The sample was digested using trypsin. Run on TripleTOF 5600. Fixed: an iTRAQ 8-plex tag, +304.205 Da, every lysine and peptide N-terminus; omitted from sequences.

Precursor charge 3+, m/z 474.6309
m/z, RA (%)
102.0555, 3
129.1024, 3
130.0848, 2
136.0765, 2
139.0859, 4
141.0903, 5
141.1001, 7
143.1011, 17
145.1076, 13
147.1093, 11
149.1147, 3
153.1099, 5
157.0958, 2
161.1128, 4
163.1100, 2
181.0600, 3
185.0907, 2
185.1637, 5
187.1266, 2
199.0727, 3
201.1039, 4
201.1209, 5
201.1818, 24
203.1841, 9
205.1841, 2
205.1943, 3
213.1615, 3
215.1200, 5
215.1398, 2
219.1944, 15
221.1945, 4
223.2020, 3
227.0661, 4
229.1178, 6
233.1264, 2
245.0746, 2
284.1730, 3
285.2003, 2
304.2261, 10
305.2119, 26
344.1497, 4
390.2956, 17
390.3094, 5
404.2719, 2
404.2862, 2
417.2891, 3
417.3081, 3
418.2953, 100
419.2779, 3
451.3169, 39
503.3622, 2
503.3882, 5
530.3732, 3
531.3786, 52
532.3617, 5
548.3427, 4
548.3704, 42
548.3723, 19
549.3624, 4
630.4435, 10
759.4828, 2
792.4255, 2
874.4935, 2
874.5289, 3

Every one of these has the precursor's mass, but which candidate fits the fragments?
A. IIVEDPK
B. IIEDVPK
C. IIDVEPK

Select A (IIVEDPK).

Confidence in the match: firm
Peaks accounted for: 451.3169 y1, 548.3704 y2, 792.4255 y4, 418.2953 b1, 531.3786 b2, 630.4435 b3, 759.4828 b4, 874.5289 b5, 874.4935 y5-NH3, 390.2956 a1, 503.3882 a2, 185.1637 internal-IV-CO, 201.1209 internal-VE-CO, 213.1615 internal-IV, 227.0661 internal-ED-H2O, 229.1178 internal-VE, 245.0746 internal-ED, 344.1497 internal-VED, 102.0555 imm(E), 305.2119 intact tag